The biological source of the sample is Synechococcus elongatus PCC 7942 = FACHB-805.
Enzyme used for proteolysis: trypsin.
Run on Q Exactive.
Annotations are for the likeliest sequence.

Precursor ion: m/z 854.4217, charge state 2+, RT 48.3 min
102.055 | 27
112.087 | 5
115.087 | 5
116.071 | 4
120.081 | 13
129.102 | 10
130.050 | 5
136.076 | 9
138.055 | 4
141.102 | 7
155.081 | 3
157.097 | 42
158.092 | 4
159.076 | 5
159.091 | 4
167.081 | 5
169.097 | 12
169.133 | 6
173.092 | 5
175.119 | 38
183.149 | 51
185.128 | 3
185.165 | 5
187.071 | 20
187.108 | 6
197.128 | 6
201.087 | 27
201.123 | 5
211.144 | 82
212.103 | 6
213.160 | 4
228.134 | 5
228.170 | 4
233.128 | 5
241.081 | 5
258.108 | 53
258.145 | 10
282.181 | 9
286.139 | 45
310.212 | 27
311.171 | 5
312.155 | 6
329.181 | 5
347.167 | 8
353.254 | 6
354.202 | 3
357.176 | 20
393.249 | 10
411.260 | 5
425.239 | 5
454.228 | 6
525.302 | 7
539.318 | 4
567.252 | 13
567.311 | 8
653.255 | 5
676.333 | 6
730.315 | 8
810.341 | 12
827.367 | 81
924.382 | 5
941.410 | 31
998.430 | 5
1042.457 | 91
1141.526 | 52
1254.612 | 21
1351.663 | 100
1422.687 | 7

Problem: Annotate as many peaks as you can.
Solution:
ion	m/z
imm(E)	102.055
imm(R-NH3)	112.087
a2	129.102
imm(Y)	136.076
internal AP-CO	141.102
b2	157.097
y1-NH3	158.092
internal GE-CO	159.076
internal AP	169.097
internal EA-CO	173.092
y1	175.119
internal PL-CO	183.149
internal LV-CO	185.165
internal GE	187.071
internal EA	201.087
internal VT	201.123
internal PL	211.144
internal NP	212.103
internal LV	213.160
internal GEA	258.108
a3	258.145
internal APL	282.181
b3	286.139
internal PLV	310.212
a4	329.181
y3	347.167
b4	357.176
internal PLVT	411.260
b5	454.228
internal PLVTN	525.302
a6	539.318
y5	567.252
b6	567.311
internal PYGYGD	653.255
y12(2+)	676.333
y6	730.315
y7-NH3	810.341
y7	827.367
y8-NH3	924.382
y8	941.410
y9	1042.457
y10	1141.526
y11	1254.612
y12	1351.663

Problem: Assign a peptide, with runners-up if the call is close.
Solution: VGEAPLVTNPYGYGDR
Estimated confidence: confident, 99%

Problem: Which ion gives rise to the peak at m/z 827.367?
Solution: Assignment for m/z 827.367: y7, i.e. the last 7 residues (PYGYGDR), charge 1+.

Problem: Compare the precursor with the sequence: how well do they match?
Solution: Theoretical m/z 854.4205; mass error +1.4 ppm.